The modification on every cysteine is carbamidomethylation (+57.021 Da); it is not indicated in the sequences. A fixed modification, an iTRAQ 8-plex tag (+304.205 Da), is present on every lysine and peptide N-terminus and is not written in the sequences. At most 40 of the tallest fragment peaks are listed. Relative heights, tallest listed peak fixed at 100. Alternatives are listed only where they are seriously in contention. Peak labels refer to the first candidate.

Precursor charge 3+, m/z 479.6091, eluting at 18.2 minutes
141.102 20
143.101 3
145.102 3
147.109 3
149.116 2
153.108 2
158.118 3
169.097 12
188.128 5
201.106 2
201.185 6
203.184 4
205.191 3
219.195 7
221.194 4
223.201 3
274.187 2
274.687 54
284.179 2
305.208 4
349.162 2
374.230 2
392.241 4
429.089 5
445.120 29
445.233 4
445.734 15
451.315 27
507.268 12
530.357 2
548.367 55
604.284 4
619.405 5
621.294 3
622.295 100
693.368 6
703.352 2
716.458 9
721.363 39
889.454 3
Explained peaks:
  451.315 y1 +K
  548.367 y2 +P
  274.687 y2 2+
  619.405 y3 +A
  716.458 y4 +P
  392.241 b1 +S
  507.268 b2 +D
  622.295 b3 +D
  721.363 b4 +V
  889.454 b6 +PA
  530.357 y2-H2O
  604.284 b3-H2O
  703.352 b4-H2O
  693.368 a4
  141.102 int(PA-CO)
  169.097 int(PA)
  305.208 intact tag
Sequence: SDDVPAPK
Conf.: firm
Other candidates: none
Mods: only the fixed ones
Molecular formula: C49[13C]14H105N15[15N]2O20
Matched intensity: 76%
Protein: Fibronectin (Fn1, P04937)
Observed mass: 1435.805 Da
Order taken from the database: none

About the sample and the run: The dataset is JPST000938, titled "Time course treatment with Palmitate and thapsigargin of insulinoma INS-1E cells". Taxonomy: Rattus rattus. Recorded for this sample: material: INS-1E insulinoma cells; strain: INS-1E. Cleaved with trypsin. Run on LTQ Orbitrap Velos, fragmented with HCD.